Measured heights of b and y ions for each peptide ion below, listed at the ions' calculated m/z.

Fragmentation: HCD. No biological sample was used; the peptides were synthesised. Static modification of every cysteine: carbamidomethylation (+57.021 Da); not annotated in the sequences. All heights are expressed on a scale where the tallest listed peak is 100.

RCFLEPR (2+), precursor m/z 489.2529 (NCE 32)
175.1190	11	y1
272.1717	100	y2
317.1390	1	b2
464.2075	3	b3
514.2984	2	y4
577.2915	8	b4
706.3341	73	b5
803.3868	2	b6
821.3975	9	y6

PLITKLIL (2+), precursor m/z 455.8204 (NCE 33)
132.1019	19	y1
211.1441	100	b2
245.1860	20	y2
277.1891	2	b5++
324.2282	21	b3
333.7311	13	b6++
390.2731	12	b7++
425.2758	13	b4
486.3650	17	y4
553.3708	19	b5
587.4127	22	y5
666.4549	34	b6
700.4968	25	y6
779.5389	6	b7
813.5808	12	y7

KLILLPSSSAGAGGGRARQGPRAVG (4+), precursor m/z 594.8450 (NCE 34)
242.1863	5	b2
355.2704	6	b3
456.2621	1	y9++
468.3544	6	b4
508.9416	1	y17+++
537.9523	1	y18+++
566.9630	2	y19+++
581.4385	6	b5
591.3342	2	y12++
599.3138	100	y20+++
619.8448	2	y13++
637.0085	25	y21+++
655.3634	1	y14++
674.7032	14	y22+++
683.8741	5	y15++
684.3787	3	y7
712.3979	15	y23+++
719.3927	2	y16++
750.0926	5	y24+++
762.9088	2	y17++
806.4247	3	y18++
849.9407	5	y19++
898.4672	19	y20++
955.0092	2	y21++
1011.5512	2	y22++

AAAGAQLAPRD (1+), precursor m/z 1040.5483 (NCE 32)
214.1186	19	b3
271.1401	66	b4
342.1772	72	b5
387.1987	75	y3
458.2358	31	y4
470.2358	88	b6
571.3198	22	y5
583.3198	100	b7
654.3569	66	b8
907.5108	72	b10

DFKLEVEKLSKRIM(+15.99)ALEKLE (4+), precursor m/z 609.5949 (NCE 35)
148.0604	85	y1
261.1445	35	y2
263.1026	15	b2
389.2395	12	y3
391.1976	8	b3
482.9498	19	y12+++
504.2816	12	b4
525.6481	27	y13+++
551.8108	8	b9++
568.6624	8	y14+++
595.3268	4	b10++
601.6851	31	y15+++
623.8630	8	y10++
633.3243	15	b5
640.0325	4	b16+++
644.6993	35	y16+++
667.3790	54	y11++
682.3940	100	y17+++
702.4033	8	y6
723.9211	42	y12++
725.0923	73	y18+++
725.7451	69	b18+++
732.3926	12	b6
763.4398	12	b19+++
787.9686	12	y13++
852.4899	8	y14++
861.4352	8	b7
902.0240	4	y15++
966.5453	4	y16++
1024.0664	8	b17++

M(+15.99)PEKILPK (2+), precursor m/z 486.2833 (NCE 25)
147.1128	9	y1
244.1656	100	y2
245.0954	12	b2
357.2496	14	y3
364.2393	2	y6++
364.7042	1	b6++
374.1380	7	b3
412.7657	15	y7++
413.2306	11	b7++
470.3337	11	y4
502.2330	6	b4
598.4286	12	y5
615.3171	11	b5
727.4713	14	y6
728.4011	53	b6
824.5240	25	y7
825.4539	3	b7

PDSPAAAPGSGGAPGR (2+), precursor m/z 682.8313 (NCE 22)
213.0870	5	b2
300.1190	15	b3
329.1932	7	y3
468.2089	7	b5
514.2732	3	y6
533.2755	25	y13++
539.2460	17	b6
576.7914	27	y14++
610.2831	53	b7
658.3267	3	y8
707.3359	1	b8
755.3795	100	y9
826.4166	27	y10
851.3893	2	b10
897.4537	11	y11
968.4908	4	y12
1036.4694	7	b13
1065.5436	18	y13
1152.5756	5	y14

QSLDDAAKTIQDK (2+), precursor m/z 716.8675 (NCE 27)
147.1128	50	y1
216.0979	75	b2
262.1397	100	y2
390.1983	50	y3
495.2667	50	y9++
503.2824	25	y4
604.3301	100	y5
609.3223	75	y11++
643.8148	25	b12++
652.8383	75	y12++
732.4250	50	y6
803.4622	75	y7
874.4993	100	y8
989.5262	75	y9
1104.5531	100	y10
1217.6372	75	y11

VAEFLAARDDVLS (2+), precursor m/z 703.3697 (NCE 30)
106.0499	6	y1
171.1128	73	b2
219.1339	54	y2
300.1554	58	b3
429.7452	2	b8++
447.2238	18	b4
544.7722	30	b10++
560.3079	9	b5
594.3064	3	b11++
631.3450	5	b6
702.3821	2	b7
704.3574	12	y6
775.3945	31	y7
846.4316	74	y8
858.4832	5	b8
959.5156	43	y9
973.5101	3	b9
1088.5371	96	b10
1106.5841	33	y10
1187.6055	100	b11
1235.6266	17	y11
1300.6896	4	b12
1306.6637	7	y12